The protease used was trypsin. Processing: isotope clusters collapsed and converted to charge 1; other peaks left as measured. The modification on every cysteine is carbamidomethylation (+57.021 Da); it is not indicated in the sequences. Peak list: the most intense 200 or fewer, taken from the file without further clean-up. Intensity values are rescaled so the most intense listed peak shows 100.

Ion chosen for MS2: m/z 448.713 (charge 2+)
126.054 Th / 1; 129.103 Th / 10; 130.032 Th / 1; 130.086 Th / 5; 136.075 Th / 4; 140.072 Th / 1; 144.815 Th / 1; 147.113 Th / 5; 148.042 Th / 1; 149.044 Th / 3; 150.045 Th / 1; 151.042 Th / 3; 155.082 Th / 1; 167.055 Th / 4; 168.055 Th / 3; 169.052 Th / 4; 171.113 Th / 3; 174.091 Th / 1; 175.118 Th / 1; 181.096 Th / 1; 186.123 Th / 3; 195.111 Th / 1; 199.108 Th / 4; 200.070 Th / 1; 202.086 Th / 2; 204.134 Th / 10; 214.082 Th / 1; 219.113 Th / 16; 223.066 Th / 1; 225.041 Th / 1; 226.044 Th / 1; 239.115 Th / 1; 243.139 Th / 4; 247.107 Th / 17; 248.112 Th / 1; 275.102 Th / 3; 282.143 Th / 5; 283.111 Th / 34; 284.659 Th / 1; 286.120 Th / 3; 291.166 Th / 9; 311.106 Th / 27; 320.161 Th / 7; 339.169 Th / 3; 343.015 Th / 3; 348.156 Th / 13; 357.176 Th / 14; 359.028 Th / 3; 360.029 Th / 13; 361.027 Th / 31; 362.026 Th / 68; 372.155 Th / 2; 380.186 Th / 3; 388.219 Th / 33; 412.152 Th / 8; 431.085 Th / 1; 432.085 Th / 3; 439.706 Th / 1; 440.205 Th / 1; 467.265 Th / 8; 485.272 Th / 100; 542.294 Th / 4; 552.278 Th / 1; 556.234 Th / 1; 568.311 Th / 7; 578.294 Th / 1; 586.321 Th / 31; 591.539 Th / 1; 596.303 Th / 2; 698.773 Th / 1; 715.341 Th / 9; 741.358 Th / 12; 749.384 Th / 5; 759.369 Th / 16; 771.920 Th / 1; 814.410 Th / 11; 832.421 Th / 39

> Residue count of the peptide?
The peptide has 8 residues.

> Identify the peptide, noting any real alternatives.
1. M(+15.99)YTPPSGK (0.99)

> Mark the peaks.
147.113 (y(1)+), 204.134 (y(2)+), 291.166 (y(3)+), 388.219 (y(4)+), 485.272 (y(5)+), 243.139 (y(5)++), 586.321 (y(6)+), 749.384 (y(7)+), 311.106 (b(2)+), 412.152 (b(3)+), 129.103 (y(1)-H2O+), 130.086 (y(1)-NH3+), 186.123 (y(2)-H2O+), 467.265 (y(5)-H2O+), 568.311 (y(6)-H2O+), 284.659 (y(6)-H2O++), 247.107 (b(2)-CH4SO+), 348.156 (b(3)-CH4SO+), 283.111 (a(2)+), 439.706 (prec-H2O++), 171.113 (int TP-CO), 181.096 (int TP-H2O), 195.111 (int PP), 199.108 (int TP), 282.143 (int PPS), 339.169 (int PPSG), 136.075 (imm(Y)), 248.112 (b(2)-CH4SO+ isotope)

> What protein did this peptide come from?
SFRICE_029007 (SFRICE_029007, A0A2H1X5T0, Spodoptera frugiperda), residues 514 to 521; it is shared, with other genes numbering 2.